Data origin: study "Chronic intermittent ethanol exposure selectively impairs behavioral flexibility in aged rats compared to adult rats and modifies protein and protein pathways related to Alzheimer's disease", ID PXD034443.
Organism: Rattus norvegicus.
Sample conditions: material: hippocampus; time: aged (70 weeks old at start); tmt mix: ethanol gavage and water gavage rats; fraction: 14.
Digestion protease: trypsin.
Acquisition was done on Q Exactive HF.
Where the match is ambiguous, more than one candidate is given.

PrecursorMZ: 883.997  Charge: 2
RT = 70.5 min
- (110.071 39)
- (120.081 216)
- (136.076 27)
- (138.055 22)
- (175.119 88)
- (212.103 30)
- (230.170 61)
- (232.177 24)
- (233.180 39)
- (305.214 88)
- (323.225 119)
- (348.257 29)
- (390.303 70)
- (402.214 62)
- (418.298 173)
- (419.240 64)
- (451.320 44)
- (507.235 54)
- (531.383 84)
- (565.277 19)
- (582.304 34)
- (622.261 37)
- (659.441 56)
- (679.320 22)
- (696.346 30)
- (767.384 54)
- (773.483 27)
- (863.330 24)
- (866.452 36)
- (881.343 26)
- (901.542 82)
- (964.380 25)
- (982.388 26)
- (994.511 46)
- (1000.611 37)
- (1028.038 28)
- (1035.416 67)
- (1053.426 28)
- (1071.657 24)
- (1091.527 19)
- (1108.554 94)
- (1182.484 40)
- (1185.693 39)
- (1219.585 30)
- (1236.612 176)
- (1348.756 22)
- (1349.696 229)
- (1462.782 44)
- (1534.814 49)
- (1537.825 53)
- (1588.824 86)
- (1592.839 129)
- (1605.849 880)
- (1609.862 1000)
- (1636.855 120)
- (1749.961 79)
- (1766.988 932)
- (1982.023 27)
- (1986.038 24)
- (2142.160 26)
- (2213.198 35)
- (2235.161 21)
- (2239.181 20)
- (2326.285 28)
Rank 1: [TMTpro]-LIQNQVANYPFR (confident, 99%)
Elemental formula: C75[13C]7H128N20[15N]2O21; Monoisotopic mass: 1765.9800 Da; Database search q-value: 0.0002; Neutral mass: 1765.979 Da; Residues whose order the peaks leave open: P10-F11
Marked peaks:
| m/z | ion |
|---|---|
| 120.081 | imm. F |
| 136.076 | imm. Y |
| 175.119 | y1 |
| 305.214 | whole tag |
| 390.303 | a1 |
| 402.214 | y3-NH3 |
| 418.298 | b1 |
| 419.240 | y3 |
| 531.383 | b2 |
| 565.277 | y4-NH3 |
| 582.304 | y4 |
| 659.441 | b3 |
| 679.320 | y5-NH3 |
| 696.346 | y5 |
| 767.384 | y6 |
| 773.483 | b4 |
| 866.452 | y7 |
| 901.542 | b5 |
| 994.511 | y8 |
| 1000.611 | b6 |
| 1071.657 | b7 |
| 1091.527 | y9-NH3 |
| 1108.554 | y9 |
| 1185.693 | b8 |
| 1219.585 | y10-NH3 |
| 1236.612 | y10 |
| 1348.756 | b9 |
| 1349.696 | y11 |
| 1766.988 | p |